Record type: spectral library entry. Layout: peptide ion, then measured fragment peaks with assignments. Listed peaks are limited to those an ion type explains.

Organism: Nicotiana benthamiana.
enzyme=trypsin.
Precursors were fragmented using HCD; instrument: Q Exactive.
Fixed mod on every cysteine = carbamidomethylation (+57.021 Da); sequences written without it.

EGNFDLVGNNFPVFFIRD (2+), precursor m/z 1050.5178
169.133   6 internal PV-CO
185.165   4 internal LV-CO
197.128   10 internal PV
213.159   4 internal LV
229.118   5 internal DL
283.102   12 b3-H2O
290.144   12 y2
301.112   9 b3
403.228   8 y3
430.172   7 b4-H2O
431.159   10 b4-NH3
545.198   28 b5-H2O
550.296   16 y4
658.283   8 b6-H2O
659.274   8 b6-NH3
676.294   8 b6
697.361   22 y5
757.348   5 b7-H2O
758.339   9 b7-NH3
775.355   5 b7
893.486   51 y7
1040.552   13 y8
1154.595   16 y9
1268.634   10 y10
1308.618   11 y11-NH3
1325.661   100 y11
1407.704   7 y12-NH3
1424.734   39 y12
1537.815   13 y13
1652.830   15 y14
Reliability: 99%

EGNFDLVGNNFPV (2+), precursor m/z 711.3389
172.071   4 internal GN
215.139   100 y2
229.118   2 internal DL
234.123   3 internal NF-CO
245.128   2 internal FP
262.118   2 internal NF
283.104   8 b3-H2O
286.114   7 internal GNN
301.113   4 b3
362.207   5 y3
430.169   4 b4-H2O
433.182   10 internal GNNF
545.198   13 b5-H2O
563.209   4 b5
630.290   3 y6-NH3
658.282   6 b6-H2O
659.271   6 b6-NH3
676.291   5 b6
757.354   2 b7-H2O
758.336   6 b7-NH3
775.362   5 b7
946.427   2 b9
1043.437   3 b10-NH3
1060.466   3 b10
1189.515   2 b11-H2O
1190.524   2 b11-H2O M+1
1207.545   3 b11
Reliability: 99%